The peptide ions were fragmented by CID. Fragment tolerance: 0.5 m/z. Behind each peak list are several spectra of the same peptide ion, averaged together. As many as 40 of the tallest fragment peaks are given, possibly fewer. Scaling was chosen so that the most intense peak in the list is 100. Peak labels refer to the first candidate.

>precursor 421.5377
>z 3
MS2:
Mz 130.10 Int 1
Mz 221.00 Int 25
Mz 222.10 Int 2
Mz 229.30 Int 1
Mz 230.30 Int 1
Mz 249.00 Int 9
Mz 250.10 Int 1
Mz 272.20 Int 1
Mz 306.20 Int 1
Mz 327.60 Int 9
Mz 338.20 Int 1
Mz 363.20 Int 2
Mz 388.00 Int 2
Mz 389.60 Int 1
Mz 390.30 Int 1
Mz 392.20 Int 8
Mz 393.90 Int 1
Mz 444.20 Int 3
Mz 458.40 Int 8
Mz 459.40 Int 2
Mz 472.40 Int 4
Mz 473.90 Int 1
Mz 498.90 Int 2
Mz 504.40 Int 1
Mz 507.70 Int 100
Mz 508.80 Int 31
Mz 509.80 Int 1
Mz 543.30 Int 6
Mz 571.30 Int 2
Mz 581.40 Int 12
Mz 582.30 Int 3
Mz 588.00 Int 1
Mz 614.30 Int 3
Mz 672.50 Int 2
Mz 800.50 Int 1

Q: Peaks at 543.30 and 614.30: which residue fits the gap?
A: Here the gap is 71.00, a match for alanine (A) with its residue mass of 71.04.

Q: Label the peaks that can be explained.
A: [(444.20, "y(3)"), (543.30, "y(4)"), (614.30, "y(5)"), (458.40, "y(7)++"), (507.70, "y(8)++"), (581.40, "y(9)++"), (388.00, "y(9)+++"), (249.00, "b(2)"), (498.90, "y(8)-H2O++"), (221.00, "a(2)")]

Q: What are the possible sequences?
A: TFVDWAVC(cam)HK - 99%